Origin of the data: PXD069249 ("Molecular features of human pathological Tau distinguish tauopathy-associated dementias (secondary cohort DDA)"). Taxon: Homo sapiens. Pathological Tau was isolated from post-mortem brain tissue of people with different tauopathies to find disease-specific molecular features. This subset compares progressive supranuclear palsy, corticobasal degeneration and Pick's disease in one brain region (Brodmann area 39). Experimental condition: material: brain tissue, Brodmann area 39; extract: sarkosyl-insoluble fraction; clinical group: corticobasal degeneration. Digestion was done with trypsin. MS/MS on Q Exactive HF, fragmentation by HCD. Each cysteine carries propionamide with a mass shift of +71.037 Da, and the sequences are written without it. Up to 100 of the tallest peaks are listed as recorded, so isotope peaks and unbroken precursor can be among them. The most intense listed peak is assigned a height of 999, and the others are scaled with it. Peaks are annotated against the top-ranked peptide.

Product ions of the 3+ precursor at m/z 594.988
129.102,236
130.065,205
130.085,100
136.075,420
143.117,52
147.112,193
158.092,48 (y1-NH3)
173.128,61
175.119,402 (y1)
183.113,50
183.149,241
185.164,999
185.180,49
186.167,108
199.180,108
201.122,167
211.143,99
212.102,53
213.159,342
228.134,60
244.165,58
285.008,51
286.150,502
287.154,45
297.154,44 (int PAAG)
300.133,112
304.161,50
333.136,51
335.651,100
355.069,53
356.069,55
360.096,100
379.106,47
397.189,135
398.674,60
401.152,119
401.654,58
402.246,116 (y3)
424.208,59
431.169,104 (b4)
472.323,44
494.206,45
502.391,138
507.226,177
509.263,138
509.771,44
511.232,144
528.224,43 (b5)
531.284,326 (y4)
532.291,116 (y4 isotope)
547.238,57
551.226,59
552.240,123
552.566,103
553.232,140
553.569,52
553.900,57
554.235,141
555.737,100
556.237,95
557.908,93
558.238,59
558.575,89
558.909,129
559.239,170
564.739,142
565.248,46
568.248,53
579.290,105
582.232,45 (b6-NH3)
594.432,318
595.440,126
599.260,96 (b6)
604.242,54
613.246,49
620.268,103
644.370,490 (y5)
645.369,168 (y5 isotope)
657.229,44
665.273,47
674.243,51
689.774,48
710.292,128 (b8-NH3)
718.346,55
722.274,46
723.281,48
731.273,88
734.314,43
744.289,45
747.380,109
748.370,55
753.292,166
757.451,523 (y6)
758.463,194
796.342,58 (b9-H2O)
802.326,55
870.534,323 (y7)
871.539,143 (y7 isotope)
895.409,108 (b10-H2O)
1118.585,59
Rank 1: ACANPAAGSVILLENLR
How sure: confident
PTMs: only the fixed ones
Bond coverage: 9 of 16
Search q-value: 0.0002
Measured neutral mass: 1781.942 Da